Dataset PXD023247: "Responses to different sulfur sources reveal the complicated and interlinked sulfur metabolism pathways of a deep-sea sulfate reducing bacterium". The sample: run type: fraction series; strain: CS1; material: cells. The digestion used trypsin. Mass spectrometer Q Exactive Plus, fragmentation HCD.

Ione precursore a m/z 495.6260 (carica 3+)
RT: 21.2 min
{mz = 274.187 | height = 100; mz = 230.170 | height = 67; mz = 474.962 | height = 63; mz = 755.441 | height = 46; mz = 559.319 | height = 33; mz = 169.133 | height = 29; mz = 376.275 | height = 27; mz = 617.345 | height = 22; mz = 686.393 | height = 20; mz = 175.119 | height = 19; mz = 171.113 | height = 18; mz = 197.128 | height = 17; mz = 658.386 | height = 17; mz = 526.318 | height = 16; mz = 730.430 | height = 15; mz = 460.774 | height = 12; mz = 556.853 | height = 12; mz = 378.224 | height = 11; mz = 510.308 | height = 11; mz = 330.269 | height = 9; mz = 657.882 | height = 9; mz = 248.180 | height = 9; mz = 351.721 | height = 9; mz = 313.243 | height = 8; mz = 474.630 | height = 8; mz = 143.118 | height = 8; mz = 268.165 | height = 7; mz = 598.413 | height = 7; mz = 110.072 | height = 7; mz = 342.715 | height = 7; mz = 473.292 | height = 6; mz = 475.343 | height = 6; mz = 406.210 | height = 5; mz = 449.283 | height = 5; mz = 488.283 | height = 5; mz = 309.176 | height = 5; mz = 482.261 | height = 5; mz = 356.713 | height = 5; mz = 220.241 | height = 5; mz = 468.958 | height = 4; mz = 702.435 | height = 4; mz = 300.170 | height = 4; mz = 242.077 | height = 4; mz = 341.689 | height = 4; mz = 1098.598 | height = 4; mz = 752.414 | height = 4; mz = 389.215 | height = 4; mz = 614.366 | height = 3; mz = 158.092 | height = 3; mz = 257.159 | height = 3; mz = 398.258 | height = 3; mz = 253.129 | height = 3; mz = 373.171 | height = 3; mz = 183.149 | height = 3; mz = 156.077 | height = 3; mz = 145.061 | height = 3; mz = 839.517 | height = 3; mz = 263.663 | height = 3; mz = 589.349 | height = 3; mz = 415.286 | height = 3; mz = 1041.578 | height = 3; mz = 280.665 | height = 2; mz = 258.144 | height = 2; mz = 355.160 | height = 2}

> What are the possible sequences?
LGSDK[TMT6plex]PVAVDVR (99%)

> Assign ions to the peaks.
{"y1": 175.119, "y2": 274.187, "y3": 389.215, "y4": 488.283, "y5": 559.319, "y6": 658.386, "y7": 755.441, "y7²⁺": 378.224, "y8²⁺": 556.853, "y9²⁺": 614.366, "y10²⁺": 657.882, "y11²⁺": 686.393, "b2": 171.113, "b3": 258.144, "b4": 373.171, "b5": 730.430, "y1-NH3": 158.092, "y2-NH3": 257.159, "b4-H2O": 355.160, "b5-H2O²⁺": 356.713, "a2": 143.118, "a5": 702.435, "internal GS": 145.061, "internal PV-CO": 169.133, "internal PV": 197.128, "internal PVA": 268.165, "internal DK[TMT6plex]": 473.292, "internal PVAVD": 482.261, "internal GSDK[TMT6plex]": 617.345, "cleaved tag": 230.170}

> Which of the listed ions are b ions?
b2, b3, b4 and b5.